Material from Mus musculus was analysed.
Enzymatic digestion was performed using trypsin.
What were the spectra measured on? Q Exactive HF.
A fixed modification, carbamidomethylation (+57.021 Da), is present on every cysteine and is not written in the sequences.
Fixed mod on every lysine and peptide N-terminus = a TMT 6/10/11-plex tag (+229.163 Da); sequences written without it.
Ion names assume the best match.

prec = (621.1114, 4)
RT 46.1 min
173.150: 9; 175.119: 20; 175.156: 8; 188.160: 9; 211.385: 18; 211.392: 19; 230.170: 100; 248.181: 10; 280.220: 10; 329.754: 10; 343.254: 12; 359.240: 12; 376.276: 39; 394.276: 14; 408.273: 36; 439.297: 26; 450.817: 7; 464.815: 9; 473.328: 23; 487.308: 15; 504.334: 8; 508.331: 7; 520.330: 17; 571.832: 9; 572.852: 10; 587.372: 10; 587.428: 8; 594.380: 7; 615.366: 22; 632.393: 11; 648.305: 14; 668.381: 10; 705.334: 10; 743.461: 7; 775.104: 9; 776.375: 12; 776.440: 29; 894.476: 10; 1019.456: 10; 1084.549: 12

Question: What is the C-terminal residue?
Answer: Lysine [K].

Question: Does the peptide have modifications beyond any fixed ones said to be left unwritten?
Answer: None.

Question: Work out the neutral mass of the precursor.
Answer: The neutral mass is 2480.416 Da, from (m/z − 1.00728) × 4.

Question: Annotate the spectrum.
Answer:
376.276,y1+
520.330,y3+
439.297,y4++
587.428,b1+
408.273,b3++
464.815,b4++
508.331,b5++
572.852,b6++
230.170,whole tag

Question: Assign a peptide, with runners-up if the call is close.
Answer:
1. KVELSESEEDKGSK (very high, 99%)

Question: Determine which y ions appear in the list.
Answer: y1, y3 and y4.

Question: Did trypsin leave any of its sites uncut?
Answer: 2 in total, after K1 and K11.

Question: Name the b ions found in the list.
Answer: b1, b3, b4, b5 and b6.

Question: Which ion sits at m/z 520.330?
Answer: The peak at m/z 520.330 belongs to y3+, i.e. the last 3 residues (GSK), charge 1+.